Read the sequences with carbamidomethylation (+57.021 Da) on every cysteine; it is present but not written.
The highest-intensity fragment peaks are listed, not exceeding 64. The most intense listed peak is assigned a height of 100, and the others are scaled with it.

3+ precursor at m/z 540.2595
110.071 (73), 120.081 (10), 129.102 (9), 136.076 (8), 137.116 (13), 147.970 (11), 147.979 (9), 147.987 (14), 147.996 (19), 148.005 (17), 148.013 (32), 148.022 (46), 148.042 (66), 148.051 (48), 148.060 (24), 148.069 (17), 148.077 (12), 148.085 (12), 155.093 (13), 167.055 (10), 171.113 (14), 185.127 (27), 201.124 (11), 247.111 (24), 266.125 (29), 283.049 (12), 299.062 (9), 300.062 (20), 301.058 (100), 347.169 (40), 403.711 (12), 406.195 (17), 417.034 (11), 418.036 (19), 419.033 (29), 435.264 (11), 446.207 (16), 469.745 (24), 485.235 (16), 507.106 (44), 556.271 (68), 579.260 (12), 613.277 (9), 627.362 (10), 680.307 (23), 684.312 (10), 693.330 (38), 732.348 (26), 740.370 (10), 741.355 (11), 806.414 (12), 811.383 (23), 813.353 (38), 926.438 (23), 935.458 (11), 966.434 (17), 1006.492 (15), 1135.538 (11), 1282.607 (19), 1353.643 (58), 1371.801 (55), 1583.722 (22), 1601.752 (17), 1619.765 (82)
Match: HQAFEAELHANADR(+10.01)
Estimated confidence: 0.99
Modifications: a heavy SILAC label on R14
Monoisotopic mass: 1617.7523 Da
Error: +2.7 ppm
Bonds covered: 11 of 13
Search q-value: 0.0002
Source protein: Spectrin alpha chain, non-erythrocytic 1 (SPTAN1, Q13813)
Taxon: Homo sapiens
Observed mass: 1617.757 Da
Residues the ladder does not order: N11-D13
Fragment ions: 110.071 is imm. H, 120.081 is imm. F, 185.127 is y1, 266.125 is b2, 347.169 is y6 2+, 403.711 is y7 2+, 485.235 is y4, 556.271 is y5, 613.277 is b5, 684.312 is b6, 693.330 is y6, 732.348 is y13-H2O 2+, 741.355 is y13 2+, 806.414 is y7, 813.353 is b7, 926.438 is b8, 935.458 is y8, 1006.492 is y9, 1135.538 is y10, 1282.607 is y11, 1353.643 is y12

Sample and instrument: Source organism: Homo sapiens. Sample details: strain: Jurkat T cells with heavy-labelled Raji B cells; material: PD-1-OST affinity-purified complexes from cell lysate; extract: Strep-Tactin affinity purification. The peptides come from proteins digested with trypsin. Instrument = Orbitrap Fusion Lumos. Charge deconvolution was applied to those fragments whose charge was readable.